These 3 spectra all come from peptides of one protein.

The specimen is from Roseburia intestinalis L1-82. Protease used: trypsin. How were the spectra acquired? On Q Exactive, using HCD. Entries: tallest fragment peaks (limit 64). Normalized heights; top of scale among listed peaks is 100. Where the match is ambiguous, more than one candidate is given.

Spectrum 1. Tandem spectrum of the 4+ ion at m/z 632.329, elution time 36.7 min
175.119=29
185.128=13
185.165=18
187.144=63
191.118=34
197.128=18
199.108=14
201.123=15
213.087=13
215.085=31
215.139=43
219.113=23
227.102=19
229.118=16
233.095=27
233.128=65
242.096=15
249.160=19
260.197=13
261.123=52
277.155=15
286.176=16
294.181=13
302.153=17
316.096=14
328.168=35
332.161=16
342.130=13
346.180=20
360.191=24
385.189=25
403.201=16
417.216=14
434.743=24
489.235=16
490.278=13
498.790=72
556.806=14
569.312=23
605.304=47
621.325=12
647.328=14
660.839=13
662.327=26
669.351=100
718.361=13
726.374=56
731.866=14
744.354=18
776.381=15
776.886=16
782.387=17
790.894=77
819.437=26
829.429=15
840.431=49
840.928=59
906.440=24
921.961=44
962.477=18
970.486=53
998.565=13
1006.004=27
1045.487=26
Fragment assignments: 669.351 -> y10++, 790.894 -> y12++, 498.790 -> y7++, 840.928 -> y13++ M+1, 726.374 -> y11++, 970.486 -> y15++, 840.431 -> y13++, 921.961 -> y14++, 328.168 -> int. LMT-H2O, 1006.004 -> y16++, 385.189 -> b4-H2O+, 360.191 -> int. PYV, 569.312 -> b6-H2O+, 346.180 -> int. LMT, 782.387 -> y12-NH3++, 302.153 -> b3+, 489.235 -> int. PYVE, 286.176 -> int. TIA, 403.201 -> b4+, 332.161 -> int. APY, 829.429 -> b8-H2O+, 417.216 -> int. MTIA, 647.328 -> y15+++, 490.278 -> y7-NH3++, 660.839 -> y10-NH3++, 342.130 -> int. PED
Putative peptide: GLMTIAPYVENPEDNRLYFRK [99%]

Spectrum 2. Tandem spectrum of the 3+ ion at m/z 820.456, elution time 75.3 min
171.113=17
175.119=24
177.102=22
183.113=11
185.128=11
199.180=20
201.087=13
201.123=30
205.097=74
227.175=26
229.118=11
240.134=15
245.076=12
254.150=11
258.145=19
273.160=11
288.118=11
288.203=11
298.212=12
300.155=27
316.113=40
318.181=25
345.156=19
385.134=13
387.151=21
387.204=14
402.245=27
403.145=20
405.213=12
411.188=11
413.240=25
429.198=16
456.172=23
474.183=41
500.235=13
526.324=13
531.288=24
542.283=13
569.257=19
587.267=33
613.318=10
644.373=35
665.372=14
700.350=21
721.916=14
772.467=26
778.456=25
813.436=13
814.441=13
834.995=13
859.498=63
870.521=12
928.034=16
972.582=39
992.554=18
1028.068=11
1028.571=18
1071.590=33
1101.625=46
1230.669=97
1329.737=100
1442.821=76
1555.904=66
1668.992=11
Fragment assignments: 1329.737 -> y11+, 1230.669 -> y10+, 1442.821 -> y12+, 205.097 -> b2+, 1555.904 -> y13+, 859.498 -> y7+, 1101.625 -> y9+, 316.113 -> int. AED, 972.582 -> y8+, 644.373 -> y5+, 1071.590 -> y19++, 201.123 -> int. IS, 300.155 -> int. DAI, 402.245 -> y3+, 227.175 -> int. IL, 772.467 -> y6+, 413.240 -> int. DAIL, 778.456 -> y13++, 318.181 -> b3+, 531.288 -> y4+, 175.119 -> y1+, 177.102 -> a2+, 387.151 -> int. AEDA, 403.145 -> int. SAED, 199.180 -> int. IL-CO, 258.145 -> int. GIS, 1028.571 -> y18++ M+1, 992.554 -> y17++, 171.113 -> int. GI, 429.198 -> int. EDAI, 928.034 -> y16++, 240.134 -> int. GIS-H2O, 721.916 -> y12++, 665.372 -> y11++, 387.204 -> b4-H2O+, 834.995 -> y14++, 814.441 -> parent-H2O+++, 201.087 -> int. AE, 405.213 -> b4+, 298.212 -> int. AIL, 870.521 -> y15++, 245.076 -> int. ED, 183.113 -> int. IS-H2O, 1668.992 -> y14+, 229.118 -> int. VE, 1028.068 -> y18++, 288.118 -> int. SAE, 185.128 -> int. AI, 288.203 -> y2+
Putative peptide: FGISAEDAILLVEEISKLENIR [99%]

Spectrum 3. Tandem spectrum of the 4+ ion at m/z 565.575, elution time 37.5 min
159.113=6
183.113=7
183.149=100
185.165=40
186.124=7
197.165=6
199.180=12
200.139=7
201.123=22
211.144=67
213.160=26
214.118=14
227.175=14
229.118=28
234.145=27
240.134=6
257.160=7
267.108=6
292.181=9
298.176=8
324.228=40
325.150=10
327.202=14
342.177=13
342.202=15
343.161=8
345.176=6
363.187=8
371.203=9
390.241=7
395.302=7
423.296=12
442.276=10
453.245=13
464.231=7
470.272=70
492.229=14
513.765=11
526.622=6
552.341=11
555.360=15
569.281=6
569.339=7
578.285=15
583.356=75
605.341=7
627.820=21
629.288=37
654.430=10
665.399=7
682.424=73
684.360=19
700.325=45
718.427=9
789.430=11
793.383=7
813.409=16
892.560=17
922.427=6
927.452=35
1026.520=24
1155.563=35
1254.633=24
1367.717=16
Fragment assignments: 183.149 -> int. PI-CO, 583.356 -> b5+, 682.424 -> b6+, 470.272 -> b4+, 211.144 -> int. PI, 700.325 -> y6+, 324.228 -> int. PIL, 185.165 -> int. VI-CO, 629.288 -> y5+, 1155.563 -> y10+, 927.452 -> y8+, 229.118 -> int. VE, 234.145 -> y2+, 213.160 -> int. VI, 1026.520 -> y9+, 1254.633 -> y11+, 201.123 -> int. VE-CO, 627.820 -> y11++, 684.360 -> y12++, 892.560 -> b8+, 1367.717 -> y12+, 813.409 -> y7+, 342.202 -> int. LVE, 555.360 -> a5+, 578.285 -> y10++, 492.229 -> y4+, 327.202 -> int. NVI, 214.118 -> int. NV, 227.175 -> int. IL, 453.245 -> b4-NH3+, 342.177 -> int. QNV, 423.296 -> int. IVPI, 199.180 -> int. IL-CO, 552.341 -> int. PILVE, 789.430 -> y14++, 513.765 -> y9++, 325.150 -> int. EVN-H2O, 442.276 -> a4+, 654.430 -> a6+, 292.181 -> b5++, 371.203 -> b3+, 363.187 -> y3+, 343.161 -> int. EVN, 186.124 -> int. NV-CO, 390.241 -> b7++, 464.231 -> y8++, 665.399 -> b6-NH3+, 257.160 -> b2+, 345.176 -> y3-H2O+, 240.134 -> b2-NH3+, 569.281 -> y10-H2O++, 267.108 -> int. HE, 526.622 -> y14+++
Putative peptide: KQNVIVPILVEVNIAHEESK [99%]

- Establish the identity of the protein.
  Pyridoxal phosphate homeostasis protein (RIL182_01928, C7GEA9).

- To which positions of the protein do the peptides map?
  KQNVIVPILVEVNIAHEESK (112-131), FGISAEDAILLVEEISKLENIR (132-153), GLMTIAPYVENPEDNRLYFRK (156-176).

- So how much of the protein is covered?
  They account for 63 of the protein's 231 residues (27%).